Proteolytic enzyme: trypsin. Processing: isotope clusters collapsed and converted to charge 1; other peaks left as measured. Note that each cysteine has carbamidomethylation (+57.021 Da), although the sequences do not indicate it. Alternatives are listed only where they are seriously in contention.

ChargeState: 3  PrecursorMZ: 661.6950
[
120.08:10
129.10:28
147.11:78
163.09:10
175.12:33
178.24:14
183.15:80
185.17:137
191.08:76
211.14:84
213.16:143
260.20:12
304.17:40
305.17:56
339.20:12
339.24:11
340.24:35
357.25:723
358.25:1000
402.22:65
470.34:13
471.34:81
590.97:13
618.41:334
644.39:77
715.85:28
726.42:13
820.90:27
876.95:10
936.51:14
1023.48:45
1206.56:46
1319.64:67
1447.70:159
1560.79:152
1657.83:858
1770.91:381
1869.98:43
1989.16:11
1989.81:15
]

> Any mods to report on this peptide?
No, none.

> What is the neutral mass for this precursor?
Subtract 1.00728 from the m/z and multiply the result by 3: 1982.063 Da.

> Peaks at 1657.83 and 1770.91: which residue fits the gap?
Spacing 113.08 -> leucine or isoleucine (L/I), residue mass 113.08.

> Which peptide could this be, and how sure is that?
IVLPLQLSCERDEALAR (confident)

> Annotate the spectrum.
1657.83 -> y14; 1770.91 -> y15; 1447.70 -> y12; 1560.79 -> y13; 213.16 -> b2; 185.17 -> a2; 211.14 -> int LP; 183.15 -> int LP-CO; 1319.64 -> y11; 1206.56 -> y10; 1869.98 -> y16; 175.12 -> y1; 715.85 -> y12-NH3^2; 820.90 -> y14-NH3^2; 590.97 -> y15^3; 339.20 -> int PLQ; 876.95 -> y15-H2O^2